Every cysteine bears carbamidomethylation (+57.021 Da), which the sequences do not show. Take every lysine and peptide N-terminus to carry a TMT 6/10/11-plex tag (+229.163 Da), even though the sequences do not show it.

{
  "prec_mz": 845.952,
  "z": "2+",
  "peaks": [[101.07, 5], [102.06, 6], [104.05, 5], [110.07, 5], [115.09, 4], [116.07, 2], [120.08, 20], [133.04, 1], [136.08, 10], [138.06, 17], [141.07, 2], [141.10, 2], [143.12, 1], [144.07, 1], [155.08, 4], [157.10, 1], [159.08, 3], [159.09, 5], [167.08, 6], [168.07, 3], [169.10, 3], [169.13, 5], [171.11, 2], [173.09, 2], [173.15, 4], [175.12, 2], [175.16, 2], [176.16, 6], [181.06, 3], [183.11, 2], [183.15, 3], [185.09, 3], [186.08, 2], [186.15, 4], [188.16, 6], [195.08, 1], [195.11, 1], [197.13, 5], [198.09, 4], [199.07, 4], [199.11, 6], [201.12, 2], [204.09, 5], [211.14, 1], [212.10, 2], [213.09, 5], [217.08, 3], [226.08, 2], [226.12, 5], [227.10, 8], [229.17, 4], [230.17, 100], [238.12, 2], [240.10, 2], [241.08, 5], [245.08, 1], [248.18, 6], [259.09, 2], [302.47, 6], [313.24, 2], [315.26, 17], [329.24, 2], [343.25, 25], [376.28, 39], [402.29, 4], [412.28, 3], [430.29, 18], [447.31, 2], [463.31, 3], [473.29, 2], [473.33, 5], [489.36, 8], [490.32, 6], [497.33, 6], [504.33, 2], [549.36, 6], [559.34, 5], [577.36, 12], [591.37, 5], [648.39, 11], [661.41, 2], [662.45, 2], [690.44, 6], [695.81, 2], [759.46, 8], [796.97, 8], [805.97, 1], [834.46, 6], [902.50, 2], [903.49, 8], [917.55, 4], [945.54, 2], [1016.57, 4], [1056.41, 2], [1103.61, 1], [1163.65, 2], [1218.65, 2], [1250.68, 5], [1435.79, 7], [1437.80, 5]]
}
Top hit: LSFLS(ph)WGTNK
Confidence in the match: high
Other possibilities: nothing close
Chemical formula: C70[13C]8H122N15[15N]2O22P | Calculated mass: 1689.8897 Da | Cleavages seen: 9 of 9
Peak annotations:
230.17	whole tag
376.28	y1
343.25	b1
120.08	immonium F
430.29	b2
315.26	a1
577.36	b3
648.39	y4
759.46	b5-H3PO4
903.49	y6-H3PO4
796.97	parent-H3PO4^2
834.46	y5
490.32	y2
549.36	a3
690.44	b4
1250.68	y9-H3PO4
159.09	immonium W
559.34	b3-H2O
591.37	y3
402.29	a2
1016.57	y7-H3PO4
412.28	b2-H2O
1163.65	y8-H3PO4
473.29	y2-NH3
945.54	b6-H3PO4
662.45	a4
1103.61	b8-H3PO4

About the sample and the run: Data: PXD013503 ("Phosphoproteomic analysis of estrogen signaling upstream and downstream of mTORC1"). Species sampled: Homo sapiens. The sample: strain: MCF-7; material: cells; mixed conditions: estrogen; estrogen plus rapamycin. Measurements were performed with Q Exactive as the instrument.